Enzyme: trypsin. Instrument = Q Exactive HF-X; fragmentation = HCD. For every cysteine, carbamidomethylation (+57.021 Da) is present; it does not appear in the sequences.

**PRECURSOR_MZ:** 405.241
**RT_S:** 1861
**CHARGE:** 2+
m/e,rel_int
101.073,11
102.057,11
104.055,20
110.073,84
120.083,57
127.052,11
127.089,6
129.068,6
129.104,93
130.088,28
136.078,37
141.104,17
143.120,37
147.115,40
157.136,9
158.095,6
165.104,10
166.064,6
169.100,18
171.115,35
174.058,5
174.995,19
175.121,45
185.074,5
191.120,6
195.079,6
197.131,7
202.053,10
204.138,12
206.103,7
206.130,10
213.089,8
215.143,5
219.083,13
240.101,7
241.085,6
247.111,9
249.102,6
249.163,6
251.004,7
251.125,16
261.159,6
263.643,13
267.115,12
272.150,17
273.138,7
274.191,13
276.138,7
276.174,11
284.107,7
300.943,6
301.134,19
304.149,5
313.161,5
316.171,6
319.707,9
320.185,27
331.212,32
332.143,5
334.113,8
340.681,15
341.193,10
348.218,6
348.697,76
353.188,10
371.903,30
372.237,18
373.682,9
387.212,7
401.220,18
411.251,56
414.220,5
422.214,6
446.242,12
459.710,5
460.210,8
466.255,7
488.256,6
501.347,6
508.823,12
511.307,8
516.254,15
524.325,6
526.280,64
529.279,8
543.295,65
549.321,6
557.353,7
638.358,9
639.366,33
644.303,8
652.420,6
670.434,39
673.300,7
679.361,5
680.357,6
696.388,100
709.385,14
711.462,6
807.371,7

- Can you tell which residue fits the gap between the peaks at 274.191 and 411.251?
  A residue mass of 137.059, that of histidine (H), matches the observed gap of 137.060.

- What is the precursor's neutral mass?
  808.467 Da, calculated as (m/z − 1.00728) × 2.

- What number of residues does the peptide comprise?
  It contains 7 residues.

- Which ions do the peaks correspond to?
  y1 175.121, y2 274.191, y3 411.251, y4 526.280, y4++ 263.643, y5 639.366, y5++ 320.185, y6 696.388, y6++ 348.697, b2 171.115, y1-NH3 158.095, y6-NH3 679.361, a2 143.120, H immonium 110.073

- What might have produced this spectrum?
  LGLDHVR
Conf.: 99%

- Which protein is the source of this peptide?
  23S rRNA (Uracil(1939)-C(5))-methyltransferase RlmD (rlmD, A0AAW9K162, Carnobacterium maltaromaticum), residues 357 to 363.

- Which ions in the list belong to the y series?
  y1, y2, y3, y4, y5 and y6.

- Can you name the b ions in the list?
  b2.

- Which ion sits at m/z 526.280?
  You are looking at y4 at m/z 526.280, which corresponds to the last 4 residues (DHVR), charge 1+.